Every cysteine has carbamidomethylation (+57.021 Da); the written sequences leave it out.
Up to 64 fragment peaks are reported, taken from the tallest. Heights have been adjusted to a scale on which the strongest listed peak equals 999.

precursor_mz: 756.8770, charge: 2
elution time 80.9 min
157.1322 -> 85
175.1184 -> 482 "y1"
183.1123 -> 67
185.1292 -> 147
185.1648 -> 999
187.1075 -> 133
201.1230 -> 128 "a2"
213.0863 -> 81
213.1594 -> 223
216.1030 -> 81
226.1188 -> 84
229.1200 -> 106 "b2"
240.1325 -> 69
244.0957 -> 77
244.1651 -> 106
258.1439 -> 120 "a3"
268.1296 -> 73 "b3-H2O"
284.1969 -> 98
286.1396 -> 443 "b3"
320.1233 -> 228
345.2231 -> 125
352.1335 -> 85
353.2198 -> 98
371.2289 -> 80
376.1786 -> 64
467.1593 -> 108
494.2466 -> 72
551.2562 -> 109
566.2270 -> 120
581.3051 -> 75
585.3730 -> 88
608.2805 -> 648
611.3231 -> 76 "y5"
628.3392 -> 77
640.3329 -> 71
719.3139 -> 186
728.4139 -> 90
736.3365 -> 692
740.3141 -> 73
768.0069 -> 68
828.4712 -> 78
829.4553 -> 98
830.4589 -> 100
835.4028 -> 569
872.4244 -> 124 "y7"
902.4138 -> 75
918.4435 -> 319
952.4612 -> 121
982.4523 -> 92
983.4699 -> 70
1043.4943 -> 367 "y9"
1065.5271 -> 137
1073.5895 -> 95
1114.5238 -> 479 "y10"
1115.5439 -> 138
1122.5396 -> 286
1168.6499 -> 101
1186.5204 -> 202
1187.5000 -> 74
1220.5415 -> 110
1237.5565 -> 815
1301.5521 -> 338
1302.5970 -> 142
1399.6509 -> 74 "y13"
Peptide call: IDGIAGNNFSSYVR
Confidence in the match: almost certain, 99%
Chemical formula: C66H101N19O22
Precursor mass error: +1.7 ppm
Share of listed intensity explained: 21%
From protein: DUF1852 domain-containing protein (Rmet_5074, Q1LD41)
Taxon: Cupriavidus metallidurans
Observed mass: 1511.739 Da
Residues whose order the peaks leave open: G6-N7, N8-F9, S10-V13

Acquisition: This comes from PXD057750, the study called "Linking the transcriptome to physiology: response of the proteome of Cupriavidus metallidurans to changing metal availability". The biological material was derived from Cupriavidus metallidurans CH34. Cleavage enzyme: trypsin. These are HCD spectra acquired on Orbitrap Exploris 480.